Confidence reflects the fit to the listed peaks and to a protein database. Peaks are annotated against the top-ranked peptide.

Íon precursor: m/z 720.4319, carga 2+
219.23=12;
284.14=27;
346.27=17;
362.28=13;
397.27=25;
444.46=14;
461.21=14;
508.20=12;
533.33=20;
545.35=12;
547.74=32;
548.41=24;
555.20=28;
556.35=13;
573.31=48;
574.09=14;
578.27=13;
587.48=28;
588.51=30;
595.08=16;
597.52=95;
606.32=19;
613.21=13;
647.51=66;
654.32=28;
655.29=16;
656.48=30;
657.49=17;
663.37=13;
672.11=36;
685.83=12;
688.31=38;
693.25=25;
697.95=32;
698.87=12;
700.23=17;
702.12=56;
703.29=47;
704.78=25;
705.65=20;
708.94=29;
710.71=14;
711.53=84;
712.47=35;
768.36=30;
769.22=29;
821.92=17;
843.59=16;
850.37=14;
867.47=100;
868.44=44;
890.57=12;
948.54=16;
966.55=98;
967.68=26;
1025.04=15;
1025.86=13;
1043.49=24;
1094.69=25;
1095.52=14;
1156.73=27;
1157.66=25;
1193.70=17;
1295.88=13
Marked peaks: y2 at 284.14; y3 at 397.27; y5 at 654.32; y6 at 768.36; y7 at 867.47; y8 at 966.55; y9 at 1094.69; y9(2+) at 547.74; y10 at 1193.70; y10(2+) at 597.52; b3 at 346.27; b5 at 573.31; b9 at 1043.49; b10 at 1156.73; y7-NH3 at 850.37; y8-H2O at 948.54; a2 at 219.23; a5 at 545.35; parent-H2O(2+) at 711.53; y5 isotope at 655.29; y7 isotope at 868.44; y8 isotope at 967.68; y9 isotope at 1095.52; b10 isotope at 1157.66
Proposed sequence: FVVKVVNQELHK - 99%
Mods: none | Chemical formula: C67H110N18O17 | Precursor neutral mass: 1438.849 Da

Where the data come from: The sample: organism: Azotobacter chroococcum; strain: NCIMB 8003; material: cells. Proteins were proteolysed with trypsin. Fragmentation: CID; instrument: Orbitrap Fusion. Expect fragment mass errors of up to 0.5 m/z.